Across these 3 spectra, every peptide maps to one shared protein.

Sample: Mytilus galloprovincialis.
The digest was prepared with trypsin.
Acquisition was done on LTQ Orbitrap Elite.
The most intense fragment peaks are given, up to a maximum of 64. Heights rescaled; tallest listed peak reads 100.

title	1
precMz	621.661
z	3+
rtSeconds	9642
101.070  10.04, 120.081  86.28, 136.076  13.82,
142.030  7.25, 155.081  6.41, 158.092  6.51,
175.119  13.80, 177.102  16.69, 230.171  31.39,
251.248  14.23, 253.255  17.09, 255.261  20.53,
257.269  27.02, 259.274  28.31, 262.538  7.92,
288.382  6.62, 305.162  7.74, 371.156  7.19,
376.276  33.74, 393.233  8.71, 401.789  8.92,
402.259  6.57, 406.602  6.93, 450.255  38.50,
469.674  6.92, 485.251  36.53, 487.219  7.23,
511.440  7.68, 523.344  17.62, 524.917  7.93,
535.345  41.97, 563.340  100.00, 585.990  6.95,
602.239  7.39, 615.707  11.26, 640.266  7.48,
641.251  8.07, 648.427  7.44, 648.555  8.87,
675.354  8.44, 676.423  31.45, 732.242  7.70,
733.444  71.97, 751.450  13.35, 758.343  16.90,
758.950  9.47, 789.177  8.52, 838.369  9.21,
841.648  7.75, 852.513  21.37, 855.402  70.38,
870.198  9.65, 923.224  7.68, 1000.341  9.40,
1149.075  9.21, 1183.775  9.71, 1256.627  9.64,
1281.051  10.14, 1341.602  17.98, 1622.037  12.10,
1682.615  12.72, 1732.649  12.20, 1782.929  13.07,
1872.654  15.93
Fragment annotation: 563.34 b(3)+, 120.08 imm F, 733.44 b(5)+, 855.40 y(7)+, 535.35 a(3)+, 450.26 b(2)+, 485.25 y(3)+, 676.42 b(4)+, 230.17 intact tag, 758.34 y(6)+, 136.08 imm Y, 175.12 y(1)+, 101.07 imm Q, 838.37 y(7)-NH3+, 393.23 b(1)+, 305.16 y(2)-NH3+, 648.43 a(4)+, 371.16 int. PGTD, 158.09 y(1)-NH3+, 155.08 int. PG
Putative IDs: {"(tmt)-YGLIGFQPGTDYFR": "99%"}

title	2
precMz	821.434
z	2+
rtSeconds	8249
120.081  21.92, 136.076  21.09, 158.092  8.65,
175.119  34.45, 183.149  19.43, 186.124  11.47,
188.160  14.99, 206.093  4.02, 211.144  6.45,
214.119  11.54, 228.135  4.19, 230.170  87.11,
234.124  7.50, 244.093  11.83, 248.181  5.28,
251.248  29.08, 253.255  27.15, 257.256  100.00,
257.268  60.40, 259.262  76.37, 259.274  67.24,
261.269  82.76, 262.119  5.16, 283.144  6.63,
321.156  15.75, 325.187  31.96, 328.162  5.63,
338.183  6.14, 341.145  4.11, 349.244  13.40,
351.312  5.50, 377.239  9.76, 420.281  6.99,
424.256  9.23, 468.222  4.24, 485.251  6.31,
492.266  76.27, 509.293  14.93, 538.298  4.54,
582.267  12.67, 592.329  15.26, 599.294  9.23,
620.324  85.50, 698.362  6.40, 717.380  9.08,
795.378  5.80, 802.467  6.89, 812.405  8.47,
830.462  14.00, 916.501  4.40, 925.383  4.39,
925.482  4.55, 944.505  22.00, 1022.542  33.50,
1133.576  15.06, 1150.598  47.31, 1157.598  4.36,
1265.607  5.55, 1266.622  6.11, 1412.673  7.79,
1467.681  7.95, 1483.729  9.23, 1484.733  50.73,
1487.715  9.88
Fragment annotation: 230.17 intact tag, 620.32 b(3)+, 492.27 b(2)+, 1150.60 y(9)+, 175.12 y(1)+, 1022.54 y(8)+, 325.19 int. PIN, 944.51 b(6)+, 120.08 imm F, 136.08 imm Y, 321.16 y(2)-NH3+, 592.33 a(3)+, 1133.58 y(9)-NH3+, 830.46 b(5)+, 349.24 a(1)+, 582.27 y(4)-NH3+, 377.24 b(1)+, 424.26 int. PINV, 599.29 y(4)+, 717.38 b(4)+, 158.09 y(1)-NH3+, 812.41 y(6)+, 802.47 a(5)+, 698.36 y(5)+, 485.25 y(3)+, 338.18 y(2)+, 795.38 y(6)-NH3+, 328.16 int. NVN, 925.48 y(7)+, 538.30 int. PINVN, 468.22 y(3)-NH3+, 341.15 int. DQP
Putative IDs: {"(tmt)-FDQPINVNFYR": "99%"}

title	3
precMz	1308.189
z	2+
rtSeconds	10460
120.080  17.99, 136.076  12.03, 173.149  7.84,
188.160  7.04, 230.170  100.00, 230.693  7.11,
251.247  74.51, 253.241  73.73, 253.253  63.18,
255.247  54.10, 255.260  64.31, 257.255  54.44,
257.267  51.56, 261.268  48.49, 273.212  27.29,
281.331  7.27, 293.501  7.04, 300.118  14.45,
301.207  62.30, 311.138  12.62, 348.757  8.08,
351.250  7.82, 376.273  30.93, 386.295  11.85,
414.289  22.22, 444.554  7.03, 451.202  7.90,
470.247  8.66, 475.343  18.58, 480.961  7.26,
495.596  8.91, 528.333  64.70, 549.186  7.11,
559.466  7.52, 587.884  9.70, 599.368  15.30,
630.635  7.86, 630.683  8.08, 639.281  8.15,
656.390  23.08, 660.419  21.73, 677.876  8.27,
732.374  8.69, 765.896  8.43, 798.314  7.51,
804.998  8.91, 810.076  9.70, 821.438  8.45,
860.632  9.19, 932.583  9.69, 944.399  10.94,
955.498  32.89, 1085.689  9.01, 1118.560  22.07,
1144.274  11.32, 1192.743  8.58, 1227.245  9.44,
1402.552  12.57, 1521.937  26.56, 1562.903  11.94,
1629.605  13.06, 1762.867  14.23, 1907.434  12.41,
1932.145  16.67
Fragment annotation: 230.17 intact tag, 528.33 b(3)+, 301.21 b(1)+, 955.50 b(8)+, 376.27 y(1)+, 273.21 a(1)+, 656.39 b(5)+, 414.29 b(2)+, 1118.56 b(9)+, 660.42 y(4)+, 475.34 y(2)+, 120.08 imm F, 599.37 b(4)+, 300.12 int. PSD, 136.08 imm Y, 386.30 a(2)+
Putative IDs: {"(tmt)-ALNAGPSDYFFIDDVTGQVK(tmt)": "99%"}

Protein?
Protocadherin Fat 4 (MGAL_10B040811, A0A8B6CNR6).